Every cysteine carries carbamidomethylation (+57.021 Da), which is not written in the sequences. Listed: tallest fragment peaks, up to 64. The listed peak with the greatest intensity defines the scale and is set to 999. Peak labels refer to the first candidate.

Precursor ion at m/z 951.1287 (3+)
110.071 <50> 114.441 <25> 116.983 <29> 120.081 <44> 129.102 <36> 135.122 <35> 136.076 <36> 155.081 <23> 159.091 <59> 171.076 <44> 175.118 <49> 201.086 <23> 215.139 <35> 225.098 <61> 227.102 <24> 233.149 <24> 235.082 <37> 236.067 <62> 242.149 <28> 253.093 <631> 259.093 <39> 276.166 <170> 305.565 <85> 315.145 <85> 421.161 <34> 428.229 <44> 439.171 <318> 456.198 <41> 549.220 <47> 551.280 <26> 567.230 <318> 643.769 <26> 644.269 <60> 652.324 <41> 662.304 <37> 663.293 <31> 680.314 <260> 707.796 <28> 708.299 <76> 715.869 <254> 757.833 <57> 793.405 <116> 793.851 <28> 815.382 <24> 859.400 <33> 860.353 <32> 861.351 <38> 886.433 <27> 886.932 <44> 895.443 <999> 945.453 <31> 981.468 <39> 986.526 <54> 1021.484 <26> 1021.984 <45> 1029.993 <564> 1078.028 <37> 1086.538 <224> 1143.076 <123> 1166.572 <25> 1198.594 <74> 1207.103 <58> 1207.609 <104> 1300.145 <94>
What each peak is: 175.118: y1 +R, 276.166: y2 +T, 986.526: y9, 715.869: y13^2, 895.443: y16^2 +PFD, 981.468: y18^2 +GD, 1029.993: y19^2 +P, 1086.538: y20^2 +L, 1143.076: y21^2 +I, 1207.103: y22^2 +Q, 1300.145: y23^2 +W, 253.093: b2 +DH, 439.171: b3 +W, 567.230: b4 +Q, 680.314: b5 +I, 793.405: b6 +L, 886.433: y16-18^2, 886.932: y16-17^2, 1021.484: y19-17^2, 1078.028: y20-17^2, 1198.594: y22-17^2, 235.082: b2-18, 421.161: b3-18, 549.220: b4-18, 662.304: b5-18, 663.293: b5-17, 225.098: a2, 945.453: parent-17^3, 155.081: int(PG), 201.086: int(AE), 242.149: int(QI), 315.145: int(WQ), 428.229: int(WQI), 110.071: immonium H, 120.081: immonium F, 159.091: immonium W, 1021.984: y19-17^2 M+1, 1207.609: y22^2 M+1
Likeliest peptide: DHWQILPGDPFDNSSRPSQVVAETR (90%)
Theoretical neutral mass: 2850.3685 Da
Precursor error: -1.5 ppm
Bonds covered: 11 of 24
Source protein: Elongation factor 2 (Eef2, P58252)
Protein's organism: Mus musculus
Observed mass: 2850.364 Da

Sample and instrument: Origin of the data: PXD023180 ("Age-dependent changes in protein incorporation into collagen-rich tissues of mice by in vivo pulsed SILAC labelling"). Origin (species): Mus musculus. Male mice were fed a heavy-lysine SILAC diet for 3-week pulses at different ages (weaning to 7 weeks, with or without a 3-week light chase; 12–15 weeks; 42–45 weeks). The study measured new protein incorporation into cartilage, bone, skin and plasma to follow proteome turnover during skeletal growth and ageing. Recorded for this sample: treatment: pulsed SILAC heavy lysine diet. Digestion: trypsin. Precursor fragmentation: HCD.